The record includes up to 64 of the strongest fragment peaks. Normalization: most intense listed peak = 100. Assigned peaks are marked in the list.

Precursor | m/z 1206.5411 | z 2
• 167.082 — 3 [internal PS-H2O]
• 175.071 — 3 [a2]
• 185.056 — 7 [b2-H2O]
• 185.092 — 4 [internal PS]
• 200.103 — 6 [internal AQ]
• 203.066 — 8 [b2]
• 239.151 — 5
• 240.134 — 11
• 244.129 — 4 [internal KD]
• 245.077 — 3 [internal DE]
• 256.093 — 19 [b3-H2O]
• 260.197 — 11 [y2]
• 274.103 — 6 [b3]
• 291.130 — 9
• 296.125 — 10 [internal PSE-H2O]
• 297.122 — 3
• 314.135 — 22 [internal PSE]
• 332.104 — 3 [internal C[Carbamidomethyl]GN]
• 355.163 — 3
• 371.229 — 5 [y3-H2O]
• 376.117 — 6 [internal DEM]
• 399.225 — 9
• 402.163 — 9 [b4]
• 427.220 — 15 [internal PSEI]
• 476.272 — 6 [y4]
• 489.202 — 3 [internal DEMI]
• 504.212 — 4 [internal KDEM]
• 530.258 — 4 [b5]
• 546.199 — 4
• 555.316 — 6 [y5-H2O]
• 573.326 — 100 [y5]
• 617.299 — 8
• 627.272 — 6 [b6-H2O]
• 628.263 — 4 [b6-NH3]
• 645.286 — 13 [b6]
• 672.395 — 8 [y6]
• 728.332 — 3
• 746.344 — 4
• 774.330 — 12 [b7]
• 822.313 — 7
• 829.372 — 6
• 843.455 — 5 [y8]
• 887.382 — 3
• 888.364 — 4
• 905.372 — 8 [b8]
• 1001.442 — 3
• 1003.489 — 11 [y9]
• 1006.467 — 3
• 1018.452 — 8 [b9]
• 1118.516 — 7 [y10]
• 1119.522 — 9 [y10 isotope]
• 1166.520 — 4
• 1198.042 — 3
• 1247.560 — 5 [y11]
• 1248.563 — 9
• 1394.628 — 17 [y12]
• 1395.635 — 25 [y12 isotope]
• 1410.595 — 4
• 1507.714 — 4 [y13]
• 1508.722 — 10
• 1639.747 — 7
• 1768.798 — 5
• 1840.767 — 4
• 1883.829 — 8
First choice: DSAQKDEMIFEDC[Carbamidomethyl]GNVPSEIK 99%
PTMs: carbamidomethylation on C13 | Elemental formula: C100H158N26O39S2 | Calculated monoisotopic mass: 2411.0621 Da | Mass error: +2.3 ppm | Observed mass: 2411.068 Da

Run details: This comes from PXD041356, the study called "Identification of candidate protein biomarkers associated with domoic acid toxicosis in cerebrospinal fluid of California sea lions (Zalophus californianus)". The sample was sourced from Zalophus californianus. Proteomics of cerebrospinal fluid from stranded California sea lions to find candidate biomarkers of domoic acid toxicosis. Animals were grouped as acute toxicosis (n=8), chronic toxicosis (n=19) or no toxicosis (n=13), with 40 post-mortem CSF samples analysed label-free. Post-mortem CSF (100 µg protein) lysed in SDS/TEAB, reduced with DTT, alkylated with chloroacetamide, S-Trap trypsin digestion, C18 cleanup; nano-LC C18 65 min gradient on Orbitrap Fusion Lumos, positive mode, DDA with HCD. Experimental condition: material: cerebrospinal fluid; setting: stranded animals in rehabilitation, collected post-mortem. Peptides were generated by digestion with trypsin. Data acquired on Orbitrap Fusion Lumos.